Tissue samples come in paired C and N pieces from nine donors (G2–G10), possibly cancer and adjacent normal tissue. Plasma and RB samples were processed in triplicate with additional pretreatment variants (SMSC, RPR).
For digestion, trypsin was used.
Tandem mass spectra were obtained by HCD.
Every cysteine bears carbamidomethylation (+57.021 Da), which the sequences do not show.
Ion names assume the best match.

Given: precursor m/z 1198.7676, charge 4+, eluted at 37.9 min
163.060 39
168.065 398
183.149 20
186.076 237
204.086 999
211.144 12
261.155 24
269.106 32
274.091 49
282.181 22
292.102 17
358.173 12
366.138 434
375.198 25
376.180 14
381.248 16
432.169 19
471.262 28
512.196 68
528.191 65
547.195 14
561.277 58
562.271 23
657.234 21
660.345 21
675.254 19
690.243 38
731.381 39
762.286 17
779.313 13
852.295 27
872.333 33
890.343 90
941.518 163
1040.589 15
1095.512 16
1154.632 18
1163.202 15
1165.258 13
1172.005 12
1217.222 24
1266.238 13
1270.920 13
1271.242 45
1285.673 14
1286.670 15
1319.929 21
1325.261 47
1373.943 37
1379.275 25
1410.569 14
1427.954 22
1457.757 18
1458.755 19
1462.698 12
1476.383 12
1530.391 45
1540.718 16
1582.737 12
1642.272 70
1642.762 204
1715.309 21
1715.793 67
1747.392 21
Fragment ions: y3 +GGK 261.155, y4 +N 375.198, y5 +W 561.277, y6 +V 660.345, y7 +A 731.381, y9 +PI 941.518, y9++ 471.262, y10 +V 1040.589, y11 +N 1154.632, y12 +M 1285.673, y14 +TA 1457.757, b2 +MH 269.106, b3 +Y 432.169, b4 +D 547.195, b5 +Q 675.254, b6 +S 762.286, b7 +Q 890.343, b11 1410.569, y4-NH3 358.173, b7-H2O 872.333, HexNAc-2H2O oxonium 168.065, HexNAc-H2O oxonium 186.076, HexNAc oxonium 204.086, HexHexNAc oxonium 366.138, HexHexNAcFuc oxonium 512.196, Hex2HexNAc oxonium 528.191, Y0++ 1540.718, Y1++ 1642.272, internal PI-CO 183.149, internal PI 211.144, internal PIA 282.181, internal VPIA 381.248, y12 M+1 1286.670, y14 M+1 1458.755, Y1++ M+1 1642.762
Putative peptide: MHYDQSQPPYYNVTAMNVPIAVWNGGK carrying about 1712 Da of N-glycan of unsettled composition
Confidence in the match: 90%
Measured neutral mass: 4791.041 Da